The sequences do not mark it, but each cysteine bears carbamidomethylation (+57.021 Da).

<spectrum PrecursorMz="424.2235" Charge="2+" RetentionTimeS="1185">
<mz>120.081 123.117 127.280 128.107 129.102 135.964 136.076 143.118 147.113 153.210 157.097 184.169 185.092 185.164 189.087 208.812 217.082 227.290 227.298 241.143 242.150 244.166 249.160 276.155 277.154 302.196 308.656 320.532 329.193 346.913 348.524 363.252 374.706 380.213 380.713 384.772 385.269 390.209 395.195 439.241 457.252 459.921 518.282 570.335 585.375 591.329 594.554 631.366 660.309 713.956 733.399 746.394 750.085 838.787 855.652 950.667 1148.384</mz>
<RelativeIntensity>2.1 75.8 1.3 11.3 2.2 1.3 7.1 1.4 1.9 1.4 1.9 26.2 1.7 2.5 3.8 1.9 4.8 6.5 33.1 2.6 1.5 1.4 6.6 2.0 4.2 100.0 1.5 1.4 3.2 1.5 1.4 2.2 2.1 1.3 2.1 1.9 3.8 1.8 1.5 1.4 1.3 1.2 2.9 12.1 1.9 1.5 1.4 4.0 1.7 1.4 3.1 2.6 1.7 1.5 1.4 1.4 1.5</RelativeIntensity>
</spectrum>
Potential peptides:
#1 TDLLEEK (0.90)
Modified residues: none; Formula: C36H62N8O15; Precursor mass error: -1.2 ppm; Matched intensity: 6%; Bonds covered: 5 of 6; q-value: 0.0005; Neutral mass: 846.432 Da
Peak labels: 217.082 = b2; 631.366 = y5; 189.087 = a2; 518.282 = y4; 746.394 = y6; 129.102 = y1-H2O; 276.155 = y2; 147.113 = y1

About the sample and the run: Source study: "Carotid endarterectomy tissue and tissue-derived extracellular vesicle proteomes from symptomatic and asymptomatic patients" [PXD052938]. The sample was obtained from Homo sapiens. The digestion used trypsin. Fragmentation: HCD; instrument: Orbitrap Exploris 480.